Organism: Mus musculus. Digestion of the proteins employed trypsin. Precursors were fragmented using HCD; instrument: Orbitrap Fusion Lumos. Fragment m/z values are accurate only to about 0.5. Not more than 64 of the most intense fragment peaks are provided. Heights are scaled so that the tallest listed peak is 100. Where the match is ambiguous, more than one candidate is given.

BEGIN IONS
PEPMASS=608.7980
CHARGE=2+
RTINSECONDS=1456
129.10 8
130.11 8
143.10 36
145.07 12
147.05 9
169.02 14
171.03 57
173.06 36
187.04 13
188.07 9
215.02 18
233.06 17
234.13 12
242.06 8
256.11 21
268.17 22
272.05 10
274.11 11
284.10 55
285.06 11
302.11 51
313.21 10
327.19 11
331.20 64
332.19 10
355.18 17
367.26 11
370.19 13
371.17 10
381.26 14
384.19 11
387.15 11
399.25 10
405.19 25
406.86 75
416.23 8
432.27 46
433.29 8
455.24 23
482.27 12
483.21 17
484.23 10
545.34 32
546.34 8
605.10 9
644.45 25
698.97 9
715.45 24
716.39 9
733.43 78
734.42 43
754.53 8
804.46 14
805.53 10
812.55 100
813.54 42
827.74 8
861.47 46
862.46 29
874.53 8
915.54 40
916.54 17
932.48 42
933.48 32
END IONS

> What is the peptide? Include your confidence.
DGECPAVITPSK
Match confidence: high
Could also be: n/a

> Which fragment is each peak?
812.55 y8; 406.86 y8 2+; 331.20 y3; 284.10 b3-H2O; 302.11 b3; 432.27 y4; 813.54 y8 iso1; 915.54 y9; 173.06 b2; 545.34 y5; 644.45 y6; 405.19 b4; 715.45 y7; 916.54 y9 iso1; 145.07 a2; 234.13 y2; 387.15 b4-H2O; 274.11 a3; 313.21 y3-H2O; 716.39 y7 iso1; 147.05 y1; 546.34 y5 iso1; 433.29 y4 iso1; 129.10 y1-H2O

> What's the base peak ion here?
The m/z 812.55 peak is y8, meaning the last 8 residues (PAVITPSK), charge 1+.

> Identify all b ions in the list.
b2, b3 and b4.

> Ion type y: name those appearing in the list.
y1, y2, y3, y4, y5, y6, y7, y8 and y9.

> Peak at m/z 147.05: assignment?
m/z 147.05 is y1: the last residue (K), charge 1+.